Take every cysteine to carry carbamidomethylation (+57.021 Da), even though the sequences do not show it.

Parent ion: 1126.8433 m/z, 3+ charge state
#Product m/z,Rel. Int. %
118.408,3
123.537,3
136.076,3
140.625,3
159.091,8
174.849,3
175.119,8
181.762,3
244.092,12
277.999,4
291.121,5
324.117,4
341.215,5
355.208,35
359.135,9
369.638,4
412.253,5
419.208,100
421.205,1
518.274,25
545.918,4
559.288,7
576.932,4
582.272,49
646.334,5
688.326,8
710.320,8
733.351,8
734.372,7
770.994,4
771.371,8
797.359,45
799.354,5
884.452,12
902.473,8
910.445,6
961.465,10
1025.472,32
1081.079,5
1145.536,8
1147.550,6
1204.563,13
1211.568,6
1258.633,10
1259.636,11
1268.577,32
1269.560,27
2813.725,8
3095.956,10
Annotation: y1 +R (175.119) | y3 +PM(+15.99) (419.208) | y4 +Y (582.272) | y5 +Q (710.320) | y6 +S (797.359) | y7 +L (910.445) | y8 +D (1025.472) | y9 +W (1211.568) | y10 +G (1268.577) | b3 +LVQ (341.215) | b4 +A (412.253) | b5 +M(+15.99) (559.288) | b6 +E (688.326) | b8 +TI (902.473) | b10 +DQ (1145.536) | b11 +I (1258.633) | y3-CH4SO (355.208) | y4-CH4SO (518.274) | y5-CH4SO (646.334) | y9-CH4SO (1147.550) | b7-H2O (771.371) | b8-H2O (884.452) | int(DQ) (244.092) | int(GWD) (359.135) | Imm-Y (136.076) | Imm-W (159.091) | b11 isotope (1259.636)
Best candidate: LVQAM(+15.99)ETIDQINEEETSYGWDLSQYPM(+15.99)R
Estimated probability: 0.99
Molecular formula: C145H220N36O53S2 | Calculated mass: 3377.5068 Da | Error: +0.4 ppm | Intensity explained: 77% | Backbone bonds with an ion: 16 of 27 | Protein match: Dynein axonemal heavy chain 7 (Dhc36C, A0A6H2EJG3) | Protein positions: 718-745 | Protein's organism: Drosophila melanogaster

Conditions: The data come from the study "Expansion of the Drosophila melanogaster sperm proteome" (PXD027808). The biological material was derived from Drosophila melanogaster. Conditions of this sample: strain: w1118; material: sperm from seminal vesicles; time: 7 days old; medium: cornmeal medium. Proteins were cut into peptides with trypsin. Note that the instrument was Q Exactive.